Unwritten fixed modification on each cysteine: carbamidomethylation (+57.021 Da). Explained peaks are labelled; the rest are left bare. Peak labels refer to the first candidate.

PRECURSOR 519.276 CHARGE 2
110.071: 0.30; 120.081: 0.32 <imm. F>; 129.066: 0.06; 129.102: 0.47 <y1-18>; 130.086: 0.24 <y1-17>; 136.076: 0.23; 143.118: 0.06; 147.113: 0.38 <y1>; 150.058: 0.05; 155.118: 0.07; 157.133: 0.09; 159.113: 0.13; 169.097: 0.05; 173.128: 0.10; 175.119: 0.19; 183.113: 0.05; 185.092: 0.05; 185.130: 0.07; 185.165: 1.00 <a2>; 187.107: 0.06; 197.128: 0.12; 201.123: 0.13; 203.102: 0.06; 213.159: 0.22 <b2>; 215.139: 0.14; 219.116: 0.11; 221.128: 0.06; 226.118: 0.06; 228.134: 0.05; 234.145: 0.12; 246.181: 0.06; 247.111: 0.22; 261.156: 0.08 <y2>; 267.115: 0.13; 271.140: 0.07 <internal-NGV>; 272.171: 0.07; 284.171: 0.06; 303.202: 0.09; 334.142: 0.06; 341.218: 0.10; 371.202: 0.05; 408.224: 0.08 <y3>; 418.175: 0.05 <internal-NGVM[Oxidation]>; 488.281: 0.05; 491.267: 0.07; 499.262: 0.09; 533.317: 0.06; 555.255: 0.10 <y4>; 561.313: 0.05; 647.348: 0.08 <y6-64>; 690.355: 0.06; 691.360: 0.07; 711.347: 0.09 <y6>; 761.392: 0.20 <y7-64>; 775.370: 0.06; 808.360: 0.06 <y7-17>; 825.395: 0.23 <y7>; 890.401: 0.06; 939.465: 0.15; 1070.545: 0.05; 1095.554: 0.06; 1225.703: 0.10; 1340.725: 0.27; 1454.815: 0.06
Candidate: VLNGVM[Oxidation]FNK
Confidence: very high, 99%
Molecular formula: C46H76N12O13S; Monoisotopic mass: 1036.5376 Da; Bond coverage: 6 of 8; Stretches of unproven order: V1-L2, G4-V5

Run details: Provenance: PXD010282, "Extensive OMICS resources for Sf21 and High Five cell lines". Species in the dataset: Spodoptera frugiperda and Trichoplusia ni. The digestion used trypsin. The software merged each recognised isotope cluster into one peak at charge 1.